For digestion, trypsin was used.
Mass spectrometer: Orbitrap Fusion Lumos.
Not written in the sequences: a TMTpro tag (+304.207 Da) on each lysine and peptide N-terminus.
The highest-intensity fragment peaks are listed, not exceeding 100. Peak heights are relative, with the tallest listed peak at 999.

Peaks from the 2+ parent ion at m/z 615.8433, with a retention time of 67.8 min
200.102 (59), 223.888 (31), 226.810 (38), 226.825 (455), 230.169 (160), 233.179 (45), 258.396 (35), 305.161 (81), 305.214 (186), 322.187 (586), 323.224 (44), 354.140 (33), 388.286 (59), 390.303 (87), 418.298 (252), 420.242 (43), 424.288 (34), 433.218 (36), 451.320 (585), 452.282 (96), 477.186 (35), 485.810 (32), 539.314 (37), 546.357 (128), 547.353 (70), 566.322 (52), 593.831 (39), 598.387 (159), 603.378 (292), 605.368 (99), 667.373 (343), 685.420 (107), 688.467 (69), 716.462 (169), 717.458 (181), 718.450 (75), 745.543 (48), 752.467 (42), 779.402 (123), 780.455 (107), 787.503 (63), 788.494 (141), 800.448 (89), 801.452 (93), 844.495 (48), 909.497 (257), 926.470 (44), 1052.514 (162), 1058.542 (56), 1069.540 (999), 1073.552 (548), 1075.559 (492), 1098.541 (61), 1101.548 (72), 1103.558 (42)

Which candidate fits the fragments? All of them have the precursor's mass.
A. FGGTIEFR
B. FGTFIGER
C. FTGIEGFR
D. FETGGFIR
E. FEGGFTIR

Answer: A
Matched b and y ions stand at 7 for A, 2 for B, 4 for C, 2 for D and 2 for E.

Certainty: 0.95
Peak identities:
m/z 305.161: y2-NH3+
m/z 305.214: intact tag
m/z 322.187: y2+
m/z 424.288: a1+
m/z 433.218: y3-H2O+
m/z 452.282: b1+
m/z 566.322: b3+
m/z 667.373: b4+
m/z 779.402: y7+
m/z 780.455: b5+
m/z 909.497: b6+